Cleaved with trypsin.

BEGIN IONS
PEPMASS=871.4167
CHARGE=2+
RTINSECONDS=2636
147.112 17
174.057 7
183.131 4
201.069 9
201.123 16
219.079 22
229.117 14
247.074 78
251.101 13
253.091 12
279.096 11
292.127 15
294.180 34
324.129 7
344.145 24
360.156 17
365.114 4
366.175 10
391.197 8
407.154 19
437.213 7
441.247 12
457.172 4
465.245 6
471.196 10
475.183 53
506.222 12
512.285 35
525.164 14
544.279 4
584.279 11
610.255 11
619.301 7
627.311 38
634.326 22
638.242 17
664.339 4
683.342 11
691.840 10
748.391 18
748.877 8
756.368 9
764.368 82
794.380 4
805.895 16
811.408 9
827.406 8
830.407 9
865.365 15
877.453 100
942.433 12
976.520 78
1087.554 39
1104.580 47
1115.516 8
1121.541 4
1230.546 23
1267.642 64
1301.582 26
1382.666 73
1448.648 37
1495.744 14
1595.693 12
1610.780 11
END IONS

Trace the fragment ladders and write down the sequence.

Precursor record: m/z 871.4167 | charge 2+ | neutral mass 1740.819 Da.

y ladder (C-terminus first), start = water + proton (19.018):
y1 147.112: +128.094 = K
y2 294.180: +147.068 = F
y3 441.247: +147.067 = F
y4 512.285: +71.038 = A
y5 627.311: +115.026 = D
y6 764.368: +137.057 = H
y7 877.453: +113.085 = L/I
y8 976.520: +99.067 = V
y9 1104.580: +128.060 = Q
y10 1267.642: +163.062 = Y
y11 1382.666: +115.024 = D
y12 1495.744: +113.078 = L/I
y13 1610.780: +115.036 = D
The gap from the last y ion to the whole peptide (MH+) is 131.05, which corresponds to M

b ladder, read from the N-terminal end, beginning with a proton (1.007):
b2 247.074: +246.067 = possibly D + M (order not shown)
b3 360.156: +113.082 = L/I
b4 475.183: +115.027 = D
b5 638.242: +163.059 = Y
b7 865.365: +227.123 = possibly A + R, or L/I + N, or Q + V (order not shown)
b9 1115.516: +250.151 = possibly H + L/I (order not shown)
b10 1230.546: +115.030 = D
b11 1301.582: +71.036 = A
b12 1448.648: +147.066 = F
Spacing between the final b ion and MH+ minus water: 275.17 = possibly F + K (order not shown)

Peptide matched to the spectrum: MDIDYQVLHDAFFK, computed mass 1740.818 Da. The masses do not tell L from I, so that choice is not read from the ladders.

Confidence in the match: 99%
Fragment matches:
  147.112 y1
  294.180 y2
  441.247 y3
  512.285 y4
  627.311 y5
  764.368 y6
  877.453 y7
  976.520 y8
  1104.580 y9
  1267.642 y10
  634.326 y10++
  1382.666 y11
  691.840 y11++
  1495.744 y12
  1610.780 y13
  805.895 y13++
  247.074 b2
  360.156 b3
  475.183 b4
  638.242 b5
  865.365 b7
  1115.516 b9
  1230.546 b10
  1301.582 b11
  1448.648 b12
  1595.693 b13
  1087.554 y9-NH3
  544.279 y9-NH3++
  457.172 b4-H2O
  219.079 a2
  610.255 a5
  201.123 DI-CO internal
  229.117 DI internal
  251.101 DY-CO internal
  253.091 HD internal
  279.096 DY internal
  292.127 YQ internal
  324.129 HDA internal
  344.145 DID internal
  366.175 LHD internal
  391.197 YQV internal
  407.154 DYQ internal
  437.213 LHDA internal
  465.245 VLHD internal
  471.196 HDAF internal
  506.222 DYQV internal